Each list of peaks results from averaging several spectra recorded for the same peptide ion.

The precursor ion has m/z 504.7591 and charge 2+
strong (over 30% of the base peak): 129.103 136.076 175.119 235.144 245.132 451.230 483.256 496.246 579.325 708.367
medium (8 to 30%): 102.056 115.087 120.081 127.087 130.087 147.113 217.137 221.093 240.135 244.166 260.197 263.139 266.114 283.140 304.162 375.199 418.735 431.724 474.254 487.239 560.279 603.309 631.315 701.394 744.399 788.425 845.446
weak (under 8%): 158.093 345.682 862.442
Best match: YGSGGLVGGGGK, 99%
Elemental formula: C43H69N13O15; Calculated monoisotopic mass: 1007.5036 Da; Explained intensity: 32%; Bond coverage: 5 of 11; Stretches of unproven order: G4-V7
Annotation:
147.113: y1
375.199: y5
701.394: y9
788.425: y10
845.446: y11
221.093: b2
129.103: y1-H2O
130.087: y1-NH3
496.246: parent-NH3(2+)
136.076: immonium Y

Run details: The sample was sourced from Escherichia coli. Precursors were fragmented using HCD.